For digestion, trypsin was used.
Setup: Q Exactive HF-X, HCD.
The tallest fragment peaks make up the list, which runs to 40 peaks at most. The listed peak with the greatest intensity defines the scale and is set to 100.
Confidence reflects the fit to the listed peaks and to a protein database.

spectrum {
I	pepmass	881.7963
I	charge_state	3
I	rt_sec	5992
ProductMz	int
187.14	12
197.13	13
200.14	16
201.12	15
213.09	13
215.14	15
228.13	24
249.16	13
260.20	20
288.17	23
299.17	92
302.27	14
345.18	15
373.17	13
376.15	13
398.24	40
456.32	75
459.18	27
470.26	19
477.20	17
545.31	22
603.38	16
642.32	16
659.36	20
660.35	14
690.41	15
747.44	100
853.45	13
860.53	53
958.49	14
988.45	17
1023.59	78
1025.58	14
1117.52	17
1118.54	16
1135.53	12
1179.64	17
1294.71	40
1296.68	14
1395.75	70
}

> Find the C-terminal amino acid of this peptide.
That is lysine (K).

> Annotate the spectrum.
TI-CO internal = 187.14, PV internal = 197.13, VQ-CO internal = 200.14, PD internal = 213.09, TI internal = 215.14, VQ internal = 228.13, y2 = 260.20, b3 = 299.17, TN(+0.98)GV internal = 373.17, PDY internal = 376.15, b4 = 398.24, y4 = 456.32, PDYT internal = 477.20, b5 = 545.31, y5 = 603.38, b6-NH3 = 642.32, b6 = 659.36, y6 = 690.41, y7 = 747.44, y8 = 860.53, y9 = 1023.59, b10-H2O = 1117.52, b10 = 1135.53, y12 = 1294.71, y13 = 1395.75

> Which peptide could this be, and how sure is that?
AVQVFNPDYTITN(+0.98)GVYLGSFPVLK
Probability: 0.98
Alternatives: none

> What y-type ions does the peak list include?
y2, y4, y5, y6, y7, y8, y9, y12 and y13.